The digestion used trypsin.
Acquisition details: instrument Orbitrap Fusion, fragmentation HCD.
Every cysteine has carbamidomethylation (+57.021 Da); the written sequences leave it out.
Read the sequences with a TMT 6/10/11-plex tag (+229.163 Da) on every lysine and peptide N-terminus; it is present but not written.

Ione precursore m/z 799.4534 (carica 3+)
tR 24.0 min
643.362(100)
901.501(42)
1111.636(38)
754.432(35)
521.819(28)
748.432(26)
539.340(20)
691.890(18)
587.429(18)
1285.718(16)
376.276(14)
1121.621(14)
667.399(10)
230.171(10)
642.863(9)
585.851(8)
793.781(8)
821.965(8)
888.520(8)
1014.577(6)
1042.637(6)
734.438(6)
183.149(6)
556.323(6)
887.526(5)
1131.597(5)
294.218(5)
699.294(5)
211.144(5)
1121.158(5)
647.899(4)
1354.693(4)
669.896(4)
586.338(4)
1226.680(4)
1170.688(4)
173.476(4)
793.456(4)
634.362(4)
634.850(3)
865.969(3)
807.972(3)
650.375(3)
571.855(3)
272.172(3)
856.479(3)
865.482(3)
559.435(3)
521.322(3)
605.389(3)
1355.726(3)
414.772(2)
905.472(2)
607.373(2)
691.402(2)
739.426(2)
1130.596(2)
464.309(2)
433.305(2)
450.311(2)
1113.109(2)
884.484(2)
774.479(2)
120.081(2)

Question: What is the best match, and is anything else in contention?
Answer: KPGSVDQDPIFSQYK - firm

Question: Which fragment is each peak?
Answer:
643.362	b8++
901.501	y5
1111.636	y7
754.432	y4
521.819	b6++
748.432	b10++
539.340	y2
691.890	b9++
587.429	b1
1285.718	b8
376.276	y1
667.399	y3
230.171	tag ion
585.851	b7++
793.781	p-NH3+++
821.965	b11++
1014.577	y6
1042.637	b6
183.149	internal PI-CO
556.323	y7++
294.218	b1++
211.144	internal PI
1170.688	b7
793.456	p-H2O+++
634.362	b8-H2O++
634.850	b8-NH3++
650.375	y3-NH3
856.479	b12-H2O++
865.482	b12++
559.435	a1
414.772	b4++
905.472	y14++
739.426	b10-H2O++
464.309	b5++
120.081	immonium F

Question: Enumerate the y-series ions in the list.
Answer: y1, y2, y3, y4, y5, y6, y7 and y14.

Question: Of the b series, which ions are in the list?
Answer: b1, b4, b5, b6, b7, b8, b9, b10, b11 and b12.

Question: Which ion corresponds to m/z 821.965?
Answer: The peak at m/z 821.965 is b11++: the first 11 residues (KPGSVDQDPIF), charge 2+.